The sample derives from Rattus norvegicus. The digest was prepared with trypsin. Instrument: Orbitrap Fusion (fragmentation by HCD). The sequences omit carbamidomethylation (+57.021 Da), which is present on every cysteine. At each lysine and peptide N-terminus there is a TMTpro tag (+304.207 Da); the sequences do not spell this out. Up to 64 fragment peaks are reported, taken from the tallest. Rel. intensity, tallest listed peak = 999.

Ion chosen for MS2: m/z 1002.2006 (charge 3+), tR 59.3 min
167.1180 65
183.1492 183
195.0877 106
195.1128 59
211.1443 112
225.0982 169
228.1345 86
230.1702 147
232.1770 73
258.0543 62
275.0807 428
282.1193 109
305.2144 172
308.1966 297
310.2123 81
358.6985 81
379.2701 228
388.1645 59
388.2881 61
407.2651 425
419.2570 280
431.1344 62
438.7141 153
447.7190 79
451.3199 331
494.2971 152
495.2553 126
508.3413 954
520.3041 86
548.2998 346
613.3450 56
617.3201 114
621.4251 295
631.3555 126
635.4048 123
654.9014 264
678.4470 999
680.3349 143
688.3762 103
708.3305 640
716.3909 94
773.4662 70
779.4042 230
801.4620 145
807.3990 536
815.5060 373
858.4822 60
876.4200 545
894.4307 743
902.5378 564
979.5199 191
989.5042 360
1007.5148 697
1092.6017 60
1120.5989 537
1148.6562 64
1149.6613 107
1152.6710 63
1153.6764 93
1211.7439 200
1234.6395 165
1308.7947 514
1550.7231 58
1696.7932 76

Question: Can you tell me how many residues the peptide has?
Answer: A total of 22 residues.

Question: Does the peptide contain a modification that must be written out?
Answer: Negative.

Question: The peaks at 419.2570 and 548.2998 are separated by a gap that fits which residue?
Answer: They sit 129.0428 apart, and that matches glutamate (E) (residue mass 129.0426).

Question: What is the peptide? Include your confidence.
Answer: NECVSLINCSSQPPLVSHGIGK
Reliability: very high, 99%

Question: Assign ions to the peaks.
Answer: 167.1180 is internal PP-28; 183.1492 is internal PL-28; 195.0877 is internal HG; 195.1128 is internal PP; 211.1443 is internal PL; 225.0982 is internal SH; 228.1345 is internal IN; 275.0807 is internal NC; 282.1193 is internal SHG; 305.2144 is intact tag; 308.1966 is internal PPL; 310.2123 is internal PLV; 388.1645 is internal INC; 407.2651 is internal PPLV; 419.2570 is b1; 451.3199 is y1; 494.2971 is internal PPLVS; 508.3413 is y2; 520.3041 is a2; 548.2998 is b2; 621.4251 is y3; 631.3555 is internal PPLVSH; 654.9014 is y10^2+; 678.4470 is y4; 680.3349 is a3; 708.3305 is b3; 779.4042 is a4; 807.3990 is b4; 815.5060 is y5; 876.4200 is b5-18; 894.4307 is b5; 902.5378 is y6; 979.5199 is a6; 989.5042 is b6-18; 1007.5148 is b6; 1092.6017 is a7; 1120.5989 is b7; 1211.7439 is y9; 1234.6395 is b8; 1308.7947 is y10; 1550.7231 is b11-18; 1696.7932 is b12

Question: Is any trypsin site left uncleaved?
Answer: Zero.

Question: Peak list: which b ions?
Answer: b1, b2, b3, b4, b5, b6, b7, b8 and b12.